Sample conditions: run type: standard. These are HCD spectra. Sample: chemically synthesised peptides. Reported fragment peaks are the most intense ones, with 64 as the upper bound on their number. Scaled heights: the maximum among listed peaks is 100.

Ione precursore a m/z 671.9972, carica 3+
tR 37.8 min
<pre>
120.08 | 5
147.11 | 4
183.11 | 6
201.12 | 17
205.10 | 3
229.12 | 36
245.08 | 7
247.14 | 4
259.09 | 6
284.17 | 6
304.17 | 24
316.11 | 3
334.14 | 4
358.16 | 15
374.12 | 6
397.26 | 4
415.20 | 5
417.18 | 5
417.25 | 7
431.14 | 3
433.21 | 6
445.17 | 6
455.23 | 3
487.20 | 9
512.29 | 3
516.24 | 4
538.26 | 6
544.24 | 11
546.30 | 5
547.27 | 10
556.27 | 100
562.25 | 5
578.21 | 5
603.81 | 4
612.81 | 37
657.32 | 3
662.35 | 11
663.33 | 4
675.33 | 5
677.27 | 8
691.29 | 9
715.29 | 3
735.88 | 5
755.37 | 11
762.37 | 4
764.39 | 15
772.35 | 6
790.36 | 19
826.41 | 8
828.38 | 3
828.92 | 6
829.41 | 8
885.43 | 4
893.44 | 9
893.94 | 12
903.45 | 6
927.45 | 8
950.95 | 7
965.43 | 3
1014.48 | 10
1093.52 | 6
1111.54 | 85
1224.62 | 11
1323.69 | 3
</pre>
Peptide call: LDEEGFVLPSTANEDIHK 99%
Calculated mass: 2012.9691 Da
Precursor mass error: +0.3 ppm
Share of listed intensity explained: 87%
Neutral mass: 2012.970 Da
Order not shown by the fragments: N13-E14
Fragment annotation:
120.08  immonium F
147.11  y1
201.12  a2
205.10  int(GF)
229.12  b2
245.08  int(DE)
247.14  int(FV)
259.09  int(EE)
284.17  y2
304.17  int(GFV)
316.11  int(EEG)
334.14  int(EGF)
358.16  b3
374.12  int(DEE)
397.26  y3
417.25  int(GFVL)
431.14  int(DEEG)
433.21  int(EGFV)
455.23  y8-H2O++
487.20  b4
512.29  y4
547.27  y10-H2O++
556.27  y10++
603.81  y11-H2O++
612.81  y11++
662.35  y12++
691.29  b6
735.88  y13++
755.37  y6
762.37  a7
764.39  y14++
772.35  b7-H2O
790.36  b7
826.41  y7
828.92  y15++
829.41  y15++ 13C
885.43  b8-H2O
893.44  y16++
893.94  y16++ 13C
903.45  b8
927.45  y8
950.95  y17++
1014.48  y9
1093.52  y10-H2O
1111.54  y10
1224.62  y11
1323.69  y12